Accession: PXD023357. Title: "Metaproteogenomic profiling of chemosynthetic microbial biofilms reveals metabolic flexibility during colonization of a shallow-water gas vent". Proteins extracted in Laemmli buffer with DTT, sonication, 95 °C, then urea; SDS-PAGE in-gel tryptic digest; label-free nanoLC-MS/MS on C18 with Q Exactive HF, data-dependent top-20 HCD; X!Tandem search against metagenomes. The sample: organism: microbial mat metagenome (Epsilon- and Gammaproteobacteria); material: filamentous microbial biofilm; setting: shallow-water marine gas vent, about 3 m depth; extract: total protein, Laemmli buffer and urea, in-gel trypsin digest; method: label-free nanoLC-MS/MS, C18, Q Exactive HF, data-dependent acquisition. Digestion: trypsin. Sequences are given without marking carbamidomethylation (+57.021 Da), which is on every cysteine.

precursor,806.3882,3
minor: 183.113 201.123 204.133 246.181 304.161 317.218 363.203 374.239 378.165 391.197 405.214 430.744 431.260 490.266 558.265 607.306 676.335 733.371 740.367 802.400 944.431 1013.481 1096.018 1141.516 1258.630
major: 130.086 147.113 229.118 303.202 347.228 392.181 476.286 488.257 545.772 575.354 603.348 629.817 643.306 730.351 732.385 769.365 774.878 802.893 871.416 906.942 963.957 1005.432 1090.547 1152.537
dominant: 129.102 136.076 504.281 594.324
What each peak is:
y1+ +K: 147.113
y2+ +V: 246.181
y3+ +A: 317.218
y7+: 732.385
y8++ +K: 430.744
y9++ +D: 488.257
y10+ +N[+0.9840]: 1090.547
y10++: 545.772
y12+ +PA: 1258.630
y12++: 629.817
y16++: 802.893
y17++ +H: 871.416
y18++ +A: 906.942
y19++ +N: 963.957
y20++ +V: 1013.481
y21+++ +Y: 730.351
y22++ +D: 1152.537
b2+ +ID: 229.118
b3+ +Y: 392.181
b6+ +VNA: 676.335
y1-H2O+: 129.102
y1-NH3+: 130.086
b11-H2O+: 1141.516
a2+: 201.123
internal DYV: 378.165
immonium Y: 136.076
First choice: IDYVNAHGTSTPAN[+0.9840]DKNETAAVK
Chance of being right: 80%
Competing matches: IDYVNAHGTSTPANDKN[+0.9840]ETAAVK, 15%
Neutral mass: 2416.143 Da